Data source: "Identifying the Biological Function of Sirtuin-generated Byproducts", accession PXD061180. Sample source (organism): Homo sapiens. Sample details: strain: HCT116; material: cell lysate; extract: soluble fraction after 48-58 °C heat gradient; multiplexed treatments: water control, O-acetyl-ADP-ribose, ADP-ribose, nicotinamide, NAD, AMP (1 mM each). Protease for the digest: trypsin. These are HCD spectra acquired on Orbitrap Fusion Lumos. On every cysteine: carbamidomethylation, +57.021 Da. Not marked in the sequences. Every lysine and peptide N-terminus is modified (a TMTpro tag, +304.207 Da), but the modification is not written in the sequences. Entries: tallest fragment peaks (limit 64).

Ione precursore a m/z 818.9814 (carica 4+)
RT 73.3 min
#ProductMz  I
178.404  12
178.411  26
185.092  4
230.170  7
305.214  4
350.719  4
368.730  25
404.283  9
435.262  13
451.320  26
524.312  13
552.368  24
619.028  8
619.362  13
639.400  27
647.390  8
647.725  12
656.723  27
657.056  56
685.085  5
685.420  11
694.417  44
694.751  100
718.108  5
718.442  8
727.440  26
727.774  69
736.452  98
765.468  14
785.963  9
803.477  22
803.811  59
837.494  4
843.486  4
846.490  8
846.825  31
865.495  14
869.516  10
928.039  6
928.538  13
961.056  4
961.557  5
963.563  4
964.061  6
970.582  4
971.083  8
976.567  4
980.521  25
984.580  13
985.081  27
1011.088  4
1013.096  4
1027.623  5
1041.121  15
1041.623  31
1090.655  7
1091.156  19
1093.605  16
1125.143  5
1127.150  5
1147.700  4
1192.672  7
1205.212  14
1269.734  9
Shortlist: {"VPRPDGKPDNLGLLVLDEPSTK": 0.99}
Modified residues: only the fixed ones; Molecular formula: C128[13C]21H249N31[15N]6O43; Monoisotopic mass: 3271.8962 Da; Intensity explained: 71%; Bonds covered: 13 of 21; Organism: Homo sapiens; Precursor neutral mass: 3271.896 Da; Residues the ladder does not order: P2-D5, G6-D9, N10-G12
Peak annotations: 185.09 [int PS]; 305.21 [cleaved tag]; 368.73 [y4++]; 404.28 [b1]; 435.26 [b5++]; 451.32 [y1]; 524.31 [b9+++]; 552.37 [y2]; 619.03 [b12+++]; 619.36 [b12+++ M+1]; 639.40 [y3]; 656.72 [b13+++]; 657.06 [b13+++ M+1]; 694.42 [b14+++]; 694.75 [b14+++ M+1]; 718.44 [y4-H2O]; 727.44 [b15+++]; 736.45 [y4]; 785.96 [b9++]; 803.48 [b17+++]; 803.81 [b17+++ M+1]; 843.49 [y13-NH3++]; 846.49 [b18+++]; 865.50 [y5]; 869.52 [b5]; 928.04 [b12++]; 980.52 [y6]; 984.58 [b13++]; 985.08 [b13++ M+1]; 1041.12 [b14++]; 1041.62 [b14++ M+1]; 1090.66 [b15++]; 1093.61 [y7]; 1192.67 [y8]